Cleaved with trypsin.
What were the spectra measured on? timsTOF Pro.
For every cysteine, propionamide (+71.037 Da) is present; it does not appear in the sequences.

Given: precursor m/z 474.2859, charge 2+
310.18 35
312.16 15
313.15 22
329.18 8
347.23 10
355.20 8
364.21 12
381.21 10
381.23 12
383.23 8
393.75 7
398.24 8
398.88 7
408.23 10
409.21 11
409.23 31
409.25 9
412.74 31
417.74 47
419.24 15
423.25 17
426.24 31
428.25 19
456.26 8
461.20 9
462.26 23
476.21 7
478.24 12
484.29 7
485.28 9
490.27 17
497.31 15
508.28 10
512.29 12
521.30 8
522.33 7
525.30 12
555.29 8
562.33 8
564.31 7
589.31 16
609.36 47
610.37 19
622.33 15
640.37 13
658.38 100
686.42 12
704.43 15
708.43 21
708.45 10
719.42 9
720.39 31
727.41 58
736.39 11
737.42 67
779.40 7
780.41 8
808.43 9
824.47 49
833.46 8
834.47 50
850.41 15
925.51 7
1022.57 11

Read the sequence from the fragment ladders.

Precursor: m/z 474.2859; charge: 2+; neutral mass: 946.557 Da.

Beginning at water plus a proton (19.018), read the y ions from the C-terminus:
y2 310.18: +291.16 = possibly K + Y (order not shown)
y3 409.25: +99.07 = V
y4 522.33: +113.08 = L/I
y5 609.36: +87.03 = S
y6 737.42: +128.06 = Q
y7 834.47: +97.05 = P
Last y ion to whole peptide (MH+): 113.09 = L/I

These steps get as far as LPQSLV(291.16 Da), leaving the gaps open. L = Leu or Ile.

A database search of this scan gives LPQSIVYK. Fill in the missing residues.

291.16 Da is YK, whose residues add up to 291.158.
Its calculated mass is 946.549 Da, and the precursor gives 946.557.

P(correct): 99%
Matched peaks: 310.18 is y2, 313.15 is internal-PQS, 329.18 is internal-QSI, 398.24 is a4, 408.23 is b4-H2O, 409.21 is b4-NH3, 409.23 is y7-NH3²⁺, 409.25 is y3, 417.74 is y7²⁺, 426.24 is b4, 428.25 is internal-QSIV, 521.30 is b5-H2O, 522.33 is y4, 609.36 is y5, 719.42 is y6-H2O, 720.39 is y6-NH3, 737.42 is y6, 834.47 is y7